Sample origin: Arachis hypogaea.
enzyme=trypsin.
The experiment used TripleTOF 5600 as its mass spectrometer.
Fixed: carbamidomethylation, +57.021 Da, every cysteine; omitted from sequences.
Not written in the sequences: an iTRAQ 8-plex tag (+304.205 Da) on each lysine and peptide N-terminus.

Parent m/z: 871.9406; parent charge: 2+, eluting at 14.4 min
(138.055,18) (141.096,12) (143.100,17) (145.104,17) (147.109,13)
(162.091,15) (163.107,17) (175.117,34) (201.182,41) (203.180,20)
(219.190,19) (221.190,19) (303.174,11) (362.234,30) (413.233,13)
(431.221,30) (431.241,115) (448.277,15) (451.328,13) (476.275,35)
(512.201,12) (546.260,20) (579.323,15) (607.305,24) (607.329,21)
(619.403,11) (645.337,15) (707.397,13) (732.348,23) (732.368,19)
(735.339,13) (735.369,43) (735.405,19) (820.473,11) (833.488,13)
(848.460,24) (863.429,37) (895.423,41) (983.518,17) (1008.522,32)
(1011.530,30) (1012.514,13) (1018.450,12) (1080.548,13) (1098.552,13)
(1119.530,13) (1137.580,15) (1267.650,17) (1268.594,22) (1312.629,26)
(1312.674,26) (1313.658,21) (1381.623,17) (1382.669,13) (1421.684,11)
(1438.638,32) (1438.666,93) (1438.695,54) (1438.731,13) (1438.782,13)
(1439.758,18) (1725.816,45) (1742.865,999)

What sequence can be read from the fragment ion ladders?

The precursor at m/z 871.9406 with charge 2+ has a neutral mass of 1741.867 Da.

y series | from C-terminus | start H2O + H+ (19.018):
y1 175.117: +156.099 = R
y2 303.174: +128.057 = Q
y3 431.241: +128.067 = Q
y4 546.260: +115.019 = D
y5 645.337: +99.077 = V
y6 732.368: +87.031 = S
y7 895.423: +163.055 = Y
y8 1008.522: +113.099 = L/I
From the last y ion up to MH+: 734.35 = residues left unassigned

Starting from a proton (1.007), the b series reads from the N-terminus:
b1 362.234: +361.227 = G with the terminal +304.21
b2 476.275: +114.041 = N
b3 607.329: +131.054 = M
b4 735.369: +128.040 = Q
b5 848.460: +113.091 = L/I
b6 1011.530: +163.070 = Y
b7 1098.552: +87.022 = S
b9 1312.629: +214.077 = a gap (could be D + V, in either order)
End of the b ladder to MH+ - H2O: 412.23 = residues left unassigned

So the match is GNMQLYSVDQQR, and its mass works out to 1741.872 Da. These steps cannot tell L from I.

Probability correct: 0.99
Marked peaks: y1 at 175.117, y2 at 303.174, b1 at 362.234, y3 at 431.241, a2 at 448.277, b2 at 476.275, y4 at 546.260, a3 at 579.323, b3 at 607.329, y5 at 645.337, y6 at 732.368, b4 at 735.369, b5 at 848.460, parent-NH3(2+) at 863.429, y7 at 895.423, y8 at 1008.522, b6 at 1011.530, b7-H2O at 1080.548, b7 at 1098.552, y9-NH3 at 1119.530, b9 at 1312.629